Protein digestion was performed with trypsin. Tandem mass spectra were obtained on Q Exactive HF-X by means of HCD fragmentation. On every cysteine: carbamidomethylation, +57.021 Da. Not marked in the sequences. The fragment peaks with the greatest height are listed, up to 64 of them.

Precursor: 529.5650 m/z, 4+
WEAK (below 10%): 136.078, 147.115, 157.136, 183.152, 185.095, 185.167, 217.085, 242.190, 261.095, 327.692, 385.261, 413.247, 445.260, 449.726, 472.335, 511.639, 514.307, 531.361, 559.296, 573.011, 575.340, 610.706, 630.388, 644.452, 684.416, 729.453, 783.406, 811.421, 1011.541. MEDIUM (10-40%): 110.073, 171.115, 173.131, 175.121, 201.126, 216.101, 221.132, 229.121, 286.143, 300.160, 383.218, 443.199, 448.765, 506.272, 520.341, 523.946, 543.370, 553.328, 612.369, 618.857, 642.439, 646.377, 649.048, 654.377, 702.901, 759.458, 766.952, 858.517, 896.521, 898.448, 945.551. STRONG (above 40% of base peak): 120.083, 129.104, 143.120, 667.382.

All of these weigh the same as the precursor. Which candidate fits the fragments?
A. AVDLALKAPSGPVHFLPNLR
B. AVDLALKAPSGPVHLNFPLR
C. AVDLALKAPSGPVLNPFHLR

B

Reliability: almost certain, 99%
Ions assigned:
110.073 immonium H
120.083 immonium F
143.120 a2
171.115 b2
175.121 y1
185.095 internal PS
201.126 internal DL-CO
229.121 internal DL
242.190 internal LK
286.143 b3
300.160 internal DLA
385.261 y3
413.247 internal DLAL
445.260 y12(3+)
448.765 y7(2+)
511.639 y14(3+)
573.011 y16(3+)
575.340 y10(2+)
610.706 y17(3+)
618.857 y11(2+)
646.377 y5
649.048 y18(3+)
667.382 y12(2+)
702.901 y13(2+)
759.458 y6
766.952 y14(2+)
896.521 y7